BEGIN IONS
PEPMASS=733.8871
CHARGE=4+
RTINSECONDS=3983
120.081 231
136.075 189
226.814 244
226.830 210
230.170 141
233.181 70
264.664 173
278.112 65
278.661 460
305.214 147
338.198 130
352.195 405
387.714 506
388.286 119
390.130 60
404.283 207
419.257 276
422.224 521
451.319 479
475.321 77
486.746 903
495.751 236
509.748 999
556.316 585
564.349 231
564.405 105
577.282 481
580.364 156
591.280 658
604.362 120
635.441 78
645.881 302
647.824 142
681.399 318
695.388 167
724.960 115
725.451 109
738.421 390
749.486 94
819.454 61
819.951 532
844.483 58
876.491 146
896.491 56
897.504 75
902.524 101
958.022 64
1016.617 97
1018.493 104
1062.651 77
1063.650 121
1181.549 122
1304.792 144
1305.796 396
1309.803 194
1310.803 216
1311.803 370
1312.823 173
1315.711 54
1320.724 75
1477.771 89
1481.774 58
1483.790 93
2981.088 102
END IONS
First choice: (tmtpro)-NHFAS(fo)EYIYNAYK(tmtpro)DEK(tmtpro) (probable)
Mods: a TMTpro tag on the N-terminus, formylation on S5, a TMTpro tag on K13 and a TMTpro tag on K16; Molecular formula: C116[13C]21H201N25[15N]6O39; Intensity explained: 53%; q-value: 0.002; Neutral mass: 2931.519 Da; Stretches of unproven order: S5-E6
Fragment ions: 509.75 -> b6 2+, 591.28 -> b7 2+, 556.32 -> b2, 819.95 -> y8 2+, 387.71 -> b4 2+, 451.32 -> y1, 278.66 -> b2 2+, 352.20 -> b3 2+, 738.42 -> y7 2+, 681.40 -> y6 2+, 645.88 -> y5 2+, 419.26 -> b1, 564.35 -> y4 2+, 120.08 -> immonium F, 136.08 -> immonium Y, 695.39 -> y3, 580.36 -> y2, 305.21 -> tag ion, 876.49 -> y9 2+, 647.82 -> b8 2+, 1181.55 -> b7, 1018.49 -> b6, 278.11 -> int(YN), 958.02 -> y10 2+

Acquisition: Proteolytic enzyme: trypsin. Acquired on Orbitrap Fusion Lumos.